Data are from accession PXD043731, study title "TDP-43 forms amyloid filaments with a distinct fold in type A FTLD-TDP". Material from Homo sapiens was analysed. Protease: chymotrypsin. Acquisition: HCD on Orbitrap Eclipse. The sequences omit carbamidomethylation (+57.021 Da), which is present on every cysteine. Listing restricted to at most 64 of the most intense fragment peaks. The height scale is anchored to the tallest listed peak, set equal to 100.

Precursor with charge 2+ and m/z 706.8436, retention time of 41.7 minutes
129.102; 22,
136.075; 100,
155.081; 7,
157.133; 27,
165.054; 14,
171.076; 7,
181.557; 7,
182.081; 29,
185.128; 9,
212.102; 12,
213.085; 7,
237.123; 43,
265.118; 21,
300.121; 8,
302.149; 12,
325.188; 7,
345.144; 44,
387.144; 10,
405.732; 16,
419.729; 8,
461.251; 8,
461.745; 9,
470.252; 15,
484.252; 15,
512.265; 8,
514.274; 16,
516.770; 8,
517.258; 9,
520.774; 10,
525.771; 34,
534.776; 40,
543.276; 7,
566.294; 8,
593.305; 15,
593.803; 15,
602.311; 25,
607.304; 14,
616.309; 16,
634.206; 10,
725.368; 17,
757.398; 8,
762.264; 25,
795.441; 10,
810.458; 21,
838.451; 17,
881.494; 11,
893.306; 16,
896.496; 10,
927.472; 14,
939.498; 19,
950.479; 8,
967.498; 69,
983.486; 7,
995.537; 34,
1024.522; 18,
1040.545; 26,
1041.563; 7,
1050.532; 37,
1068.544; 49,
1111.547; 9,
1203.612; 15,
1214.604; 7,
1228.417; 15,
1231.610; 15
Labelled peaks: 182.08 [y_1 +Y] | 345.14 [y_2 +Y] | 514.27 [b_5] | 725.37 [b_7 +PN] | 838.45 [b_8 +L] | 419.73 [b_8^2] | 967.50 [b_9 +E] | 484.25 [b_9^2] | 1068.54 [b_10 +T] | 534.78 [b_10^2] | 1231.61 [b_11 +Y] | 616.31 [b_11^2] | 950.48 [b_9-17] | 1050.53 [b_10-18] | 525.77 [b_10-18^2] | 607.30 [b_11-18^2] | 810.46 [a_8] | 939.50 [a_9] | 1040.55 [a_10] | 1203.61 [a_11] | 212.10 [internal-PN] | 237.12 [internal-TY-28] | 265.12 [internal-TY] | 325.19 [internal-PNL] | 136.08 [imm Y]
Ranking:
- GN(deam)GKRPNLETYY (0.95)
Mods: deamidation on N2
Monoisotopic mass: 1411.6732 Da
Precursor error: -0.4 ppm
Bonds covered: 6 of 11
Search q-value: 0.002
From protein: Ganglioside-induced differentiation-associated protein 1 (GDAP1, Q8TB36)
Neutral mass: 1411.673 Da